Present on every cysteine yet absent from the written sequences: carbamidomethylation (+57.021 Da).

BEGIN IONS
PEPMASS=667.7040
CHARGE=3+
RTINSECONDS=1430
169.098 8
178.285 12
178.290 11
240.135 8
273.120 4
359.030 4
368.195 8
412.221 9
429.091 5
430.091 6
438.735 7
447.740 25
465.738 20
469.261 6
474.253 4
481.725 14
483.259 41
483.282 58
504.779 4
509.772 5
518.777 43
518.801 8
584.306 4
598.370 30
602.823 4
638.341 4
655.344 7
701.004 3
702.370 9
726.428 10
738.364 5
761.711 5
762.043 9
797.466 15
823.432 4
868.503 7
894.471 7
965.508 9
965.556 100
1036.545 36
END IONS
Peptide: APAKESAPAAAAPAAQPALAAR - 0.99
Modified residues: none | Calculated monoisotopic mass: 2000.0803 Da | Mass error: +4.9 ppm | Share of listed intensity explained: 81% | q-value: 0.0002 | Protein match: Dihydrolipoyllysine-residue succinyltransferase component of 2-oxoglutarate dehydrogenase complex (sucB, P0AFG7) | Measured neutral mass: 2000.090 Da | Order not fixed by the main ion series: A1-P2, K4-S6, P8-A9, P17-R22
Assignments:
b2: 169.098
b3: 240.135
int(PAAQ): 368.195
b9++: 412.221
b10-H2O++: 438.735
b10++: 447.740
b11-H2O++: 474.253
b11++: 483.259
y10++: 483.282
b12-H2O++: 509.772
b12++: 518.777
y11++: 518.801
b6: 584.306
y6: 598.370
b14++: 602.823
b15++: 638.341
b7: 655.344
b16++: 702.370
y7: 726.428
y8: 797.466
b9: 823.432
y9: 868.503
b10: 894.471
b11: 965.508
y10: 965.556
b12: 1036.545

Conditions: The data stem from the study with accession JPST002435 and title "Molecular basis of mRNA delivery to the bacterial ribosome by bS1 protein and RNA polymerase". The origin of the sample is Escherichia coli. Sample conditions: fraction: peptide SEC fraction 8. Digestion: trypsin. Fragmentation by HCD; spectra measured on Orbitrap Fusion Lumos.